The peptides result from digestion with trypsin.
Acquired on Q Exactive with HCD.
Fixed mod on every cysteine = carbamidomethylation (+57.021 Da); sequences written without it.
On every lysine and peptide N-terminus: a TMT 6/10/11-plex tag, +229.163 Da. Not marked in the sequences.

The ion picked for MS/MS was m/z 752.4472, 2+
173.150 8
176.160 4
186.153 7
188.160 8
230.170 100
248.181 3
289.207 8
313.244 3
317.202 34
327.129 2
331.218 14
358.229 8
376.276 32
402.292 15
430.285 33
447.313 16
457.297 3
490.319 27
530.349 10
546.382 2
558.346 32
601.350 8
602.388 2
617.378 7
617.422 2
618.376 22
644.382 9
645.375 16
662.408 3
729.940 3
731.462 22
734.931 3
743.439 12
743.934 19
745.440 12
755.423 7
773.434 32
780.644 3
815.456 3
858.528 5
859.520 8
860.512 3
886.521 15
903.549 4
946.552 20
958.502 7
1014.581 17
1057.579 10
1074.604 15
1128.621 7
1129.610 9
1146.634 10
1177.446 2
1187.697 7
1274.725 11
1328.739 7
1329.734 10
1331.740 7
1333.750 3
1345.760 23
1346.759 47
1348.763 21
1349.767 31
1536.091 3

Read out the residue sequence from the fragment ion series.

Precursor m/z = 752.4472, charge = 2+, neutral mass = 1502.880 Da.

The y ladder begins at 19.018 (water plus a proton) and is read from the C-terminus:
y1 376.276: +357.258 = K(+229.16)
y2 490.319: +114.043 = N
y3 618.376: +128.057 = Q
y4 731.462: +113.086 = L/I
y5 859.520: +128.058 = Q
y6 946.552: +87.032 = S
y7 1074.604: +128.052 = Q
y8 1187.697: +113.093 = L/I
The whole peptide (MH+) lies 316.19 above the last y ion, matching S with the terminal +229.16

Beginning at a proton (1.007), read the b ions from the N-terminus:
b1 317.202: +316.195 = S with the terminal +229.16
b2 430.285: +113.083 = L/I
b3 558.346: +128.061 = Q
b4 645.375: +87.029 = S
b5 773.434: +128.059 = Q
b6 886.521: +113.087 = L/I
b7 1014.581: +128.060 = Q
b8 1128.621: +114.040 = N
How far from the last b ion to MH+ minus water? 357.26 = K(+229.16)

The matched peptide reads SLQSQLQNK and has a calculated mass of 1502.882 Da. The ladders do not distinguish L from I.

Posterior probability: 99%
Marked peaks: {"230.170": "cleaved tag", "289.207": "a1", "317.202": "b1", "376.276": "y1", "402.292": "a2", "430.285": "b2", "490.319": "y2", "530.349": "a3", "558.346": "b3", "601.350": "y3-NH3", "617.378": "a4", "618.376": "y3", "645.375": "b4", "731.462": "y4", "743.439": "parent-H2O++", "743.934": "parent-NH3++", "745.440": "a5", "755.423": "b5-H2O", "773.434": "b5", "858.528": "a6", "859.520": "y5", "886.521": "b6", "946.552": "y6", "1014.581": "b7", "1057.579": "y7-NH3", "1074.604": "y7", "1128.621": "b8", "1187.697": "y8"}